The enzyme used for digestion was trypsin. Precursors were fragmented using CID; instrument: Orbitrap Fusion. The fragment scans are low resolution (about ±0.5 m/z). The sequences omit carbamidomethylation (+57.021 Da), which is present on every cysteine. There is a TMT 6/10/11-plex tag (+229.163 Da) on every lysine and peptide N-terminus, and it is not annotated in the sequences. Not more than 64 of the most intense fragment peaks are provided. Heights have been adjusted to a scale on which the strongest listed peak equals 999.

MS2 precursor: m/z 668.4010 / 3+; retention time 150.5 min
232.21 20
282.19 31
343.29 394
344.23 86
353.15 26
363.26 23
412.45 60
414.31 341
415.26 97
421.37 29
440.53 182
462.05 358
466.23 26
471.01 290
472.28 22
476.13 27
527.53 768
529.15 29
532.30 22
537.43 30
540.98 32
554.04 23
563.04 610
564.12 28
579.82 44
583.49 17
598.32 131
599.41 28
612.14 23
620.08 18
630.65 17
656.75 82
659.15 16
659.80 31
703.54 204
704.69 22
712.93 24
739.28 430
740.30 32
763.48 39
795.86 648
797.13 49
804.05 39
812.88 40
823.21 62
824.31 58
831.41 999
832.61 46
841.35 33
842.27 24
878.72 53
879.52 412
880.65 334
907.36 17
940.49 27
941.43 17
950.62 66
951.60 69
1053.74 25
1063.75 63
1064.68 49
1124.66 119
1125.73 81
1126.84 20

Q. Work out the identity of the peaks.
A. 343.29 y3 +PAR, 414.31 y4 +A, 598.32 y6 +AL, 440.53 y9++ +PLA, 950.62 y10 +A, 1063.75 y11 +L, 532.30 y11++, 940.49 b8, 471.01 b8++, 1053.74 b9 +L, 527.53 b9++, 1124.66 b10 +A, 563.04 b10++, 703.54 b13++ +PLA, 739.28 b14++ +A, 795.86 b15++ +L, 831.41 b16++ +A, 879.52 b17++ or y9, 415.26 y4 13C, 599.41 y6 13C, 941.43 b8 13C, 1064.68 y11 13C, 1125.73 b10 13C

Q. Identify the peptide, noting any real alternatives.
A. {"AAVPDASVLAPLAALAPAR": "99%"}

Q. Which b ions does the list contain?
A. b8, b9, b10, b13, b14, b15 and b16.

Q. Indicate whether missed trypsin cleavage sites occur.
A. None present.

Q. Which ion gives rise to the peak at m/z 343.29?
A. m/z 343.29: y3, the last 3 residues (PAR), charge 1+.

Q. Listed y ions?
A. y3, y4, y6, y9, y10 and y11.